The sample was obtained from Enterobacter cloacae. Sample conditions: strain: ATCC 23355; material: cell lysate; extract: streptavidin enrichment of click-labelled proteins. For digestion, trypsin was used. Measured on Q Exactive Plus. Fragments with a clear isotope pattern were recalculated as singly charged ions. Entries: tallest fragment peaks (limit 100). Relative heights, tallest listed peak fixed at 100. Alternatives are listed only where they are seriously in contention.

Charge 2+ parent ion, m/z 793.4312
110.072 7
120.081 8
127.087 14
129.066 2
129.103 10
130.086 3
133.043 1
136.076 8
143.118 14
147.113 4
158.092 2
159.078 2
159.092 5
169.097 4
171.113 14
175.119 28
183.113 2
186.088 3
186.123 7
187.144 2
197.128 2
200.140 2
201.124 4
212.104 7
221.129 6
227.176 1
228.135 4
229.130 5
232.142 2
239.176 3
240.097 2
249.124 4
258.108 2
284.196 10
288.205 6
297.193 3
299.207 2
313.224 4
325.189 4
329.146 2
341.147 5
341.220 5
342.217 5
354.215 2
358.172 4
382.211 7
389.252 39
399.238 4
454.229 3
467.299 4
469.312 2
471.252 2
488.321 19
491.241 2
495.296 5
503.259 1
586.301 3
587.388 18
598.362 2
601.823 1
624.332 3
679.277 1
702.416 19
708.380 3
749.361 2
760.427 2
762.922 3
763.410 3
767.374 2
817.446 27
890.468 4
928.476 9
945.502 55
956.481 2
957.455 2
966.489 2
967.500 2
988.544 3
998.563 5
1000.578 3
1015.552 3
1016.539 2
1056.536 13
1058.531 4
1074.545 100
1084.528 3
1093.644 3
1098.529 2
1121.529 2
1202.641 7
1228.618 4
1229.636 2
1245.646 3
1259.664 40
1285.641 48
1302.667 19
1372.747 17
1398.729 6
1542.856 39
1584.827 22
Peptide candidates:
* GLIGK(carb)EQDDVVTIR (90%)
PTMs: carbamylation on K5 | Elemental formula: C67H116N20O24 | Theoretical neutral mass: 1584.8471 Da | Bonds covered: 12 of 13 | Organism: Enterobacter cloacae | Neutral mass: 1584.848 Da | Residues the ladder does not order: G1-L2
Assignments: a2 143.12 | y1-NH3 158.09 | b2 171.11 | y1 175.12 | int VT-H2O 183.11 | int VT 201.12 | int LI 227.18 | int GK(carb) 229.13 | int EQ-H2O 240.10 | int EQ 258.11 | b3 284.20 | y2 288.21 | a4 313.22 | b4 341.22 | int IGK(carb) 342.22 | int GK(carb)E 358.17 | y3 389.25 | y4 488.32 | b9-H2O++ 491.24 | b5-NH3 495.30 | y5 587.39 | b6-NH3 624.33 | y6 702.42 | y12++ 708.38 | y7 817.45 | y8-NH3 928.48 | y8 945.50 | y9-H2O 1056.54 | y9 1074.55 | y10-NH3 1228.62 | y10 1245.65 | y11-NH3 1285.64 | y11 1302.67 | y12-NH3 1398.73